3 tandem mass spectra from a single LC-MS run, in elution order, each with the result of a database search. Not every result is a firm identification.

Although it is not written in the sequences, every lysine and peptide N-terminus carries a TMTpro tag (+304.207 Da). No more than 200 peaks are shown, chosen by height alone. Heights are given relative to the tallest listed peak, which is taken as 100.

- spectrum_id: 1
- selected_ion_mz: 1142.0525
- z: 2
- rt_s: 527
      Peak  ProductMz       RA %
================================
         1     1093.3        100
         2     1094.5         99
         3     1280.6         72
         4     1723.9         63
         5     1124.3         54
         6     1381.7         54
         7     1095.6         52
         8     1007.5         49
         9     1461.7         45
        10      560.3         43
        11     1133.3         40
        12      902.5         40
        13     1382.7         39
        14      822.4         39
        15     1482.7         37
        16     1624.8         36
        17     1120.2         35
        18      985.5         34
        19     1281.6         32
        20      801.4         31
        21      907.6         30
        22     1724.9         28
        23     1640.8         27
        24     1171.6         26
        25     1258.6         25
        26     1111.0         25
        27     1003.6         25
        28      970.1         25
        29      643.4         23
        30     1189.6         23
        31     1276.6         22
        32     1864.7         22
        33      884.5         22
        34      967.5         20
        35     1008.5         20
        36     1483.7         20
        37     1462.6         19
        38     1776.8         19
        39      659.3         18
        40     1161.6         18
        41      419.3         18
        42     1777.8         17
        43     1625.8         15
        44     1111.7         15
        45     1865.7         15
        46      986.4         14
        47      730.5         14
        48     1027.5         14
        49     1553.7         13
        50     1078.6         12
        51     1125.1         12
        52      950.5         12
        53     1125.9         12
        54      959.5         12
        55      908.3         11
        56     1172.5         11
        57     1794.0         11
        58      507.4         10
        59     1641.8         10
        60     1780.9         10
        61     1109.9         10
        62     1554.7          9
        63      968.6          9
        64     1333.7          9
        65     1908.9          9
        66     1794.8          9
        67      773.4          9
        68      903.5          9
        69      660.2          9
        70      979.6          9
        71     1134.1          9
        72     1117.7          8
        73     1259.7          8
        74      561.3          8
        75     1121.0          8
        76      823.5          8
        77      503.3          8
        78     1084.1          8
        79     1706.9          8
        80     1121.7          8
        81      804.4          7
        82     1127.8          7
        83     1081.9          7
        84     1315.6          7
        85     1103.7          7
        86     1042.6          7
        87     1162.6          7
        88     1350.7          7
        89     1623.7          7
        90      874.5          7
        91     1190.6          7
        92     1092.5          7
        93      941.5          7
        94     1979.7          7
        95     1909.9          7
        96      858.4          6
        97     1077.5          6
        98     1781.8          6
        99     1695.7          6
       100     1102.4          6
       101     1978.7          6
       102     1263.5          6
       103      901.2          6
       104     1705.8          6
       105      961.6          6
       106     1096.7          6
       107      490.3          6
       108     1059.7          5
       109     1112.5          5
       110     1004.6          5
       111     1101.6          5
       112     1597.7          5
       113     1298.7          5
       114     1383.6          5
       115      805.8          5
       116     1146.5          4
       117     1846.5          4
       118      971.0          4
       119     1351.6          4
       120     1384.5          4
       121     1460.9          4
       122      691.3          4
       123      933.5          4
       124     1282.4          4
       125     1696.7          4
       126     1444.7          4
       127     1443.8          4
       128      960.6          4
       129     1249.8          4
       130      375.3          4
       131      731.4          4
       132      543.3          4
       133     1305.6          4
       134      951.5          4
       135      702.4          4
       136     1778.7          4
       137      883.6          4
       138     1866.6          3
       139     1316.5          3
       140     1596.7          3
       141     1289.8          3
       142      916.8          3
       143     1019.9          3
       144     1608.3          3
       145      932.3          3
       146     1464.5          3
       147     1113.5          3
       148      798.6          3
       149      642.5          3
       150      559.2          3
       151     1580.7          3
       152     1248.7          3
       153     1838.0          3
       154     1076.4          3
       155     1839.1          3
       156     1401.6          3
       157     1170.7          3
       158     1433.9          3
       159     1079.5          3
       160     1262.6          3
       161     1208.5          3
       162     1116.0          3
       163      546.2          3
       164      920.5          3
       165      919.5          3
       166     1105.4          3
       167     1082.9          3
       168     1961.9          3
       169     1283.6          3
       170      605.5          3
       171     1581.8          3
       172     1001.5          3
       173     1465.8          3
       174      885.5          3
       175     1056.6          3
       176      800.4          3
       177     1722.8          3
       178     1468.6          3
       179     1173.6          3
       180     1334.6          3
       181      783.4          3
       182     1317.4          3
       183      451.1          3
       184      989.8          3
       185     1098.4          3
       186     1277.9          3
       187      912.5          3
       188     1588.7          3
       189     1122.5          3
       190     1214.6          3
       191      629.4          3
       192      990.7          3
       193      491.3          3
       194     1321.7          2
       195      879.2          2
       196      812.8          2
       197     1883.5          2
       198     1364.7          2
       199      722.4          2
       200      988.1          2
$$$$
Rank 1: NAH[Oxidation]SATTWSGQYVGGAEAR 70%
Precursor neutral mass: 2282.090 Da
What each peak is: 1094.5 y11 | 1280.6 y12 | 1723.9 b13 | 1381.7 y13 | 1095.6 y11+i | 1007.5 y10 | 1461.7 b11 | 560.3 y6 | 1133.3 prec-18(2+) | 902.5 b6 | 1382.7 y13+i | 822.4 y8 | 1482.7 y14 | 1624.8 b12 | 985.5 b7-18 | 1281.6 y12+i | 801.4 b5 | 1724.9 b13+i | 1640.8 y16 | 1171.6 b8-18 | 1258.6 b9-18 | 1003.6 b7 | 643.4 b3 | 1189.6 b8 | 1276.6 b9 | 1864.7 y18 | 884.5 b6-18 | 1008.5 y10+i | 1483.7 y14+i | 1462.6 b11+i | 1776.8 y17-17 | 659.3 y7 | 1161.6 a8 | 419.3 b1 | 1777.8 y17-17+i | 1625.8 b12+i | 1865.7 y18+i | 730.5 b4 | 1553.7 y15 | 950.5 y9 | 1641.8 y16+i | 1780.9 b14 | 1554.7 y15+i | 1333.7 b10 | 1908.9 b16 | 773.4 a5 | 903.5 b6+i | 660.2 y7+i | 1259.7 b9-18+i | 561.3 y6+i | 823.5 y8+i | 503.3 y5 | 1315.6 b10-18 | 1623.7 y16-17 | 874.5 a6 | 1190.6 b8+i | 1909.9 b16+i | 1077.5 y11-17 | 1781.8 b14+i | 1705.8 b13-18 | 490.3 b2 | 1004.6 b7+i | 1444.7 b11-17 | 375.3 y3 | 731.4 b4+i | 543.3 y6-17 | 951.5 y9+i | 702.4 a4 | 1316.5 b10-18+i | 1838.0 b15 | 1839.1 b15+i | 1262.6 y12-18 | 1334.6 b10+i | 783.4 b5-18

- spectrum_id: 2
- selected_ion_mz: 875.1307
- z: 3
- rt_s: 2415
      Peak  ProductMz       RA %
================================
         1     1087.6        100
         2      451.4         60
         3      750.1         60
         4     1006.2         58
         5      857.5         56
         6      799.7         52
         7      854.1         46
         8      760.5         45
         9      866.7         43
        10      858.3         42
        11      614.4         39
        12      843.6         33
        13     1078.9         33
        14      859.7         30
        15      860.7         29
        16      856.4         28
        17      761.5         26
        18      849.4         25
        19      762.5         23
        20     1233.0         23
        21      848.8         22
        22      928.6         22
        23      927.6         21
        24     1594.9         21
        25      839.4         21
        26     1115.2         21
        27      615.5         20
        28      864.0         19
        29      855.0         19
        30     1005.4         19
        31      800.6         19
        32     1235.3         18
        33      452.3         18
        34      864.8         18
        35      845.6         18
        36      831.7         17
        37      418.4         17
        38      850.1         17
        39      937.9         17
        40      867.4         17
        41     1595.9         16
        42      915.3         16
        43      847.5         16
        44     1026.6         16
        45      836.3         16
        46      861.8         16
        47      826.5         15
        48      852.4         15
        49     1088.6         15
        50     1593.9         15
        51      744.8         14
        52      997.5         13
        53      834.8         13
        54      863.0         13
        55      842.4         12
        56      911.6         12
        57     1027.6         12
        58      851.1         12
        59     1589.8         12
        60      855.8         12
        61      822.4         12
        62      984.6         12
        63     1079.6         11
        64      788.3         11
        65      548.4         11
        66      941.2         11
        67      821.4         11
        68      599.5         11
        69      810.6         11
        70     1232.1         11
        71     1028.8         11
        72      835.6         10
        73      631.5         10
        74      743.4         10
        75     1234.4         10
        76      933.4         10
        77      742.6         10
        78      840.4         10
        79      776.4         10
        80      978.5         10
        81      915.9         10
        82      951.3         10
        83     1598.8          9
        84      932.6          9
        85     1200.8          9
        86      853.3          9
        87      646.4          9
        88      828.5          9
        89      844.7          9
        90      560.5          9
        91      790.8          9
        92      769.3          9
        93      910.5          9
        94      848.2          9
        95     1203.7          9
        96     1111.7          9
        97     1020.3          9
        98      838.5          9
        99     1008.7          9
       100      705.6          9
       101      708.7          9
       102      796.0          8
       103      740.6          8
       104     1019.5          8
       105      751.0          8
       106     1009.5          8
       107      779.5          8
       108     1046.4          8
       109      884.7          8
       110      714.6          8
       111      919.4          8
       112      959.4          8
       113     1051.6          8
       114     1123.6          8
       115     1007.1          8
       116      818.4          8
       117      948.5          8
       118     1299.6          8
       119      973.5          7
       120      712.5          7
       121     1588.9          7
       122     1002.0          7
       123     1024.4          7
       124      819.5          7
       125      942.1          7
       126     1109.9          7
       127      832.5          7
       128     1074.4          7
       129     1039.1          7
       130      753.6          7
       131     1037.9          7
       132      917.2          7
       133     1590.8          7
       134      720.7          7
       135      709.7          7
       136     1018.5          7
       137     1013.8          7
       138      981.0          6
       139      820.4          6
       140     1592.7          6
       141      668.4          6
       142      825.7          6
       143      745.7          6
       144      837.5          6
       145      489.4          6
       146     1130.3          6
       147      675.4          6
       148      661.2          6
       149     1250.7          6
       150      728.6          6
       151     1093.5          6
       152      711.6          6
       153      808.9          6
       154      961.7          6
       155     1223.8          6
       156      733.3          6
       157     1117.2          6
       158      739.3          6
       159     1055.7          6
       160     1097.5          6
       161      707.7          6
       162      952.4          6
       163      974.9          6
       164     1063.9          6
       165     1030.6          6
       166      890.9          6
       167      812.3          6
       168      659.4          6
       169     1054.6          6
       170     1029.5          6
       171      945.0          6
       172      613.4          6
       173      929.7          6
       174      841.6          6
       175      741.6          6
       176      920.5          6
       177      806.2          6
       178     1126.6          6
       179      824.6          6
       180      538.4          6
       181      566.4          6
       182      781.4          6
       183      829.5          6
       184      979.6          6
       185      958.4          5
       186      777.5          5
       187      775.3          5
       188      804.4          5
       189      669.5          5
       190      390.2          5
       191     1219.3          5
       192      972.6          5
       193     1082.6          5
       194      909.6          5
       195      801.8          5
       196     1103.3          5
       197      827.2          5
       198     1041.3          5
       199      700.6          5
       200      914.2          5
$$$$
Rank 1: LAAAEPDDPQDAVVANQYK 99%
Matched intensity: 27% | Precursor neutral mass: 2622.370 Da
What each peak is: 1087.6 b8 | 451.4 y1 | 750.1 b12(2+) | 857.5 b6 | 799.7 b13(2+) | 760.5 b5 | 614.4 y2 | 856.4 y4 | 761.5 b5+i | 927.6 y5 | 615.5 y2+i | 452.3 y1+i | 418.4 b1 | 1026.6 y6 | 826.5 y12(2+) | 1088.6 b8+i | 1027.6 y6+i | 631.5 b4 | 742.6 y3 | 932.6 y14(2+) or b16-18(2+) | 560.5 b3 | 910.5 y5-17 | 838.5 y4-18 | 884.7 b15(2+) | 489.4 b2 | 972.6 b7 | 909.6 y5-18

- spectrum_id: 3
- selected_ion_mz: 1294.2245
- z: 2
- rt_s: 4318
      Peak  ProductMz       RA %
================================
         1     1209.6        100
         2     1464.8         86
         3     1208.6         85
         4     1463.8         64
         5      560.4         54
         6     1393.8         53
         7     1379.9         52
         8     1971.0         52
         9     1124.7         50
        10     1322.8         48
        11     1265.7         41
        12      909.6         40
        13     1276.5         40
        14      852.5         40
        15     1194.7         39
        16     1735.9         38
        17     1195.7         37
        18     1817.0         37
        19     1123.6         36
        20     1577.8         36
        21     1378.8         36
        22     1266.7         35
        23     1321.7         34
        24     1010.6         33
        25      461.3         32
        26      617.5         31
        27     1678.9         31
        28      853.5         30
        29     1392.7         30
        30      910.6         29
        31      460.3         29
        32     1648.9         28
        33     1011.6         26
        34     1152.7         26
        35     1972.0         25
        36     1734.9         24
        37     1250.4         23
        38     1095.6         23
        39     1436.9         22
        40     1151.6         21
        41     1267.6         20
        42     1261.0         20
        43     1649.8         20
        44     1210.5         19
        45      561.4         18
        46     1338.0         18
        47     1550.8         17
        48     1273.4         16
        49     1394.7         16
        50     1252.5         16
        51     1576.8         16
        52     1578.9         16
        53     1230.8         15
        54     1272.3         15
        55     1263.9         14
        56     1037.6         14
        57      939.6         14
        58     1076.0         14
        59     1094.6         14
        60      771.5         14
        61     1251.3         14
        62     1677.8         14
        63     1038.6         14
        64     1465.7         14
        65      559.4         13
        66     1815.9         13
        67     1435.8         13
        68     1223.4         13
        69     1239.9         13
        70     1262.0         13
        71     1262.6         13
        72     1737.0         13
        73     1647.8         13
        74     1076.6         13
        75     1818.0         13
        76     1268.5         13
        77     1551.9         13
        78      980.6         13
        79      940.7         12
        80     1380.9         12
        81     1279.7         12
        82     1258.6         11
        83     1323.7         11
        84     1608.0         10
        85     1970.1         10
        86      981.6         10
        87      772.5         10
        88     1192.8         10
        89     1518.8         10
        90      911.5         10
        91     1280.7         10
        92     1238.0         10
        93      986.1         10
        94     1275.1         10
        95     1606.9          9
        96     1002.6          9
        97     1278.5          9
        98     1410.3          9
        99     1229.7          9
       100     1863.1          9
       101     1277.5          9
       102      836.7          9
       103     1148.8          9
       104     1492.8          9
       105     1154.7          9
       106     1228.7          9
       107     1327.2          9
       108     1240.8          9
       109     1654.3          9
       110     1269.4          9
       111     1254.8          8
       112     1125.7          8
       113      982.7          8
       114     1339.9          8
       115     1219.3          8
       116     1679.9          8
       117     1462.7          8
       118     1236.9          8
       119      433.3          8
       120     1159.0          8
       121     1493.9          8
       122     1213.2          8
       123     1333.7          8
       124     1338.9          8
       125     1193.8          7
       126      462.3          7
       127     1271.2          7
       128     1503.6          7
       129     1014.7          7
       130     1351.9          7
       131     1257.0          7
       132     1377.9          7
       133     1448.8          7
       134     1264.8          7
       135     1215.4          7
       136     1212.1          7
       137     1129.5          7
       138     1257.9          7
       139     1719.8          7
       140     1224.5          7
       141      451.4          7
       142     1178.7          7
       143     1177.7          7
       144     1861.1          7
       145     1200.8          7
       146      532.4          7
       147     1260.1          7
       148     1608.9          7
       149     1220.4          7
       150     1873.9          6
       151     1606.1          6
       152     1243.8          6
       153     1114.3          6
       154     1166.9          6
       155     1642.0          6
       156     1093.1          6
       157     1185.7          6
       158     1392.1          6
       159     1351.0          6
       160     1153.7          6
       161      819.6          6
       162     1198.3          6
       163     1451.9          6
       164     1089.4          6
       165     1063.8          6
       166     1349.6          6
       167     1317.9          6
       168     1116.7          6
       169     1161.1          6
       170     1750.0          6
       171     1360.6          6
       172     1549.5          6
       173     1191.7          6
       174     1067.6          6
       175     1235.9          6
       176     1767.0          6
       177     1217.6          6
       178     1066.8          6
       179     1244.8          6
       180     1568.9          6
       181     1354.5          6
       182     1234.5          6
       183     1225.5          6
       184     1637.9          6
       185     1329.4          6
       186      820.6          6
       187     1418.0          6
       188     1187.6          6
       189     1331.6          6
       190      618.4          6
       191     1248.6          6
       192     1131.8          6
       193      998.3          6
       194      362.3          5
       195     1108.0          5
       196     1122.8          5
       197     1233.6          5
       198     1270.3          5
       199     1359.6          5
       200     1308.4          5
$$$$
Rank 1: GVVGPGPAAIAALGGGGAGPPVVGGGGGR picked at isotope +1 99%
Matched intensity: 35% | Precursor neutral mass: 2586.434 Da (M+1 peak)
What each peak is: 1208.6 y16 | 1463.8 y19 | 560.4 b3 | 1265.7 b12 | 909.6 y11 | 852.5 y10 | 1194.7 b11 | 1195.7 b11+i | 1123.6 b10 | 1378.8 b13 | 1266.7 b12+i | 1321.7 y17 | 1010.6 b9 | 461.3 b2 | 617.5 b4 | 1392.7 y18 | 910.6 y11+i | 460.3 y6 | 1011.6 b9+i | 1734.9 b19 | 1095.6 a10 | 1151.6 y15 | 561.4 b3+i | 1576.8 y20 | 1037.6 y13 | 939.6 b8 | 1094.6 y14 | 771.5 b6 | 1677.8 b18 | 559.4 y7 | 1815.9 y23 | 1435.8 b14 | 1647.8 y21 | 980.6 y12 | 1608.0 b17+i | 1970.1 y25 | 1606.9 b17 | 1492.8 b15 | 433.3 a2 | 1493.9 b15+i | 462.3 b2+i | 532.4 a3 | 618.4 b4+i | 362.3 b1

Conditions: The sample was taken from Homo sapiens. HEK293T cells were subjected to Torin1 treatment or withdrawal of single amino acids, and newly synthesized proteins were labelled with azidohomoalanine, enriched on streptavidin and quantified by TMTpro 16plex. Sample details: strain: HEK293T; material: cultured cells; extract: AHA-labelled newly synthesized proteins, streptavidin enrichment. Proteins were cut into peptides with trypsin. Data were collected with CID fragmentation on Orbitrap Fusion Lumos. Fragment tolerance: 0.5 m/z.